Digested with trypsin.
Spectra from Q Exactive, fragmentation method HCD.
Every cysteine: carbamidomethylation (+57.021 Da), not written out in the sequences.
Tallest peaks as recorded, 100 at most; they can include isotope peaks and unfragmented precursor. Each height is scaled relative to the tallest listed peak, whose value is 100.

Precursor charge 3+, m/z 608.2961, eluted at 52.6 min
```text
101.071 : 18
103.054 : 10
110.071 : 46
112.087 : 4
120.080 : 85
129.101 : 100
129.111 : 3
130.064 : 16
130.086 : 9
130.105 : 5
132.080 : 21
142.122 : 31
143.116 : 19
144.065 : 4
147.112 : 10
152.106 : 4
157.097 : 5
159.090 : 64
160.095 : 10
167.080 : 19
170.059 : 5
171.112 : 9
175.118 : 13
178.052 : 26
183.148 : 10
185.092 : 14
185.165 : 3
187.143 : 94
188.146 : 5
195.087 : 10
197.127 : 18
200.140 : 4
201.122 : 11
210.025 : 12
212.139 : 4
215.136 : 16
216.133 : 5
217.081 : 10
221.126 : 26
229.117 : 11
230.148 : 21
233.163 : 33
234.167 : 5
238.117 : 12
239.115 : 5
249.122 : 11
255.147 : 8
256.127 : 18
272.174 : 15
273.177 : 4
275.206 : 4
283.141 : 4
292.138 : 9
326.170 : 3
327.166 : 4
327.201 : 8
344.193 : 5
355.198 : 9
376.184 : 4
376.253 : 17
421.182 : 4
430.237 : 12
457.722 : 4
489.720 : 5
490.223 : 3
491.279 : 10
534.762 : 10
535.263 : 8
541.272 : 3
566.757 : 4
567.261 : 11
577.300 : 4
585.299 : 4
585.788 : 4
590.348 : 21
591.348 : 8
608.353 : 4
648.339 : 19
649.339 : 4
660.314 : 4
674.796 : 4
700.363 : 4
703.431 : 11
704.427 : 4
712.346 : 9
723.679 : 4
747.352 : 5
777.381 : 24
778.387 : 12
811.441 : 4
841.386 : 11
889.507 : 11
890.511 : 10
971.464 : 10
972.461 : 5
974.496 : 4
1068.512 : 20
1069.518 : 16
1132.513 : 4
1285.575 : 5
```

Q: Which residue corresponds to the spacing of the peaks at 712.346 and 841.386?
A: The peaks are 129.040 apart, matching glutamate (E) with residue mass 129.043.

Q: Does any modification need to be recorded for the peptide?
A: Modified: yes (oxidation on M15).

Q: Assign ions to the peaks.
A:
a2: 187.143
imm. F: 120.080
imm. H: 110.071
y7-CH4SO: 777.381
y10-CH4SO: 1068.512
y6-CH4SO: 648.339
b2-H2O: 197.127
internal-TPG: 256.127
b2: 215.136
y10-CH4SO isotope: 1069.518
y1: 175.118
internal-TPG-H2O: 238.117
y7-CH4SO isotope: 778.387
y4-CH4SO: 430.237
y7: 841.386
y9-CH4SO: 971.464
y10-CH4SO(2+): 534.762
y6: 712.346
internal-PGH: 292.138
y10-CH4SO(2+) isotope: 535.263
y8(2+): 489.720
a2 isotope: 188.146
b3-H2O: 344.193
y9-CH4SO isotope: 972.461
y8-CH4SO(2+): 457.722
y10(2+): 566.757
y10: 1132.513
y12(2+): 674.796
internal-PGHE: 421.182
y6-CH4SO isotope: 649.339
internal-FID: 376.184
imm. R-NH3: 112.087
y8(2+) isotope: 490.223

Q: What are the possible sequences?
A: ITFIDTPGHEAFTAM[Oxidation]R
Confidence: confident
Next best: n/a
Likely interfering peptide: TLGGIREM[Oxidation]SKVPSAVWIVDTKK [z=4] - y1 147.112, y2 275.206, y3 376.253, y4 491.279, y5 590.348, y6 703.431, y7 889.507